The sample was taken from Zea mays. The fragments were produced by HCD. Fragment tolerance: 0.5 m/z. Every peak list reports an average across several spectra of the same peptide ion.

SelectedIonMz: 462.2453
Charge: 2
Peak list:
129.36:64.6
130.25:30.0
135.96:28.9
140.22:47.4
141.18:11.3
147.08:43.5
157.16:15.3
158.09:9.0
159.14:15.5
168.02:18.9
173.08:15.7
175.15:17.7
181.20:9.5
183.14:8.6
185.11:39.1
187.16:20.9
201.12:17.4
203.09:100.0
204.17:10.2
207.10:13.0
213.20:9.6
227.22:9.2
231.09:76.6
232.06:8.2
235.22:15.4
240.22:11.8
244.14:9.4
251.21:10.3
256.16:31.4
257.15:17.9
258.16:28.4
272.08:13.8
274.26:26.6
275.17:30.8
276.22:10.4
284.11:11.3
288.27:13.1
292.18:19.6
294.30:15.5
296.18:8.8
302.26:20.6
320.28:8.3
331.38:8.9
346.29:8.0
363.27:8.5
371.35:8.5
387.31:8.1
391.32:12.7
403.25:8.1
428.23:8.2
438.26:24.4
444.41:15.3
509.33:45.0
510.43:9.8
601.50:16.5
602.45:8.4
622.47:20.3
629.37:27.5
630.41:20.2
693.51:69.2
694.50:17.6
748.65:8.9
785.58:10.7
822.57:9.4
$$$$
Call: TEAIAYQK
Probability: 99%
Not ruled out: none in contention
Mods: none
Elemental formula: C41H66N10O14
Explained intensity: 43%
Cleavages seen: 7 of 7
Order not fixed by the main ion series: none
What each peak is: 147.08 [y1] | 275.17 [y2] | 438.26 [y3] | 509.33 [y4] | 622.47 [y5] | 693.51 [y6] | 822.57 [y7] | 231.09 [b2] | 302.26 [b3] | 258.16 [y2-NH3] | 213.20 [b2-H2O] | 284.11 [b3-H2O] | 203.09 [a2] | 274.26 [a3] | 135.96 [imm(Y)] | 510.43 [y4 isotope] | 694.50 [y6 isotope]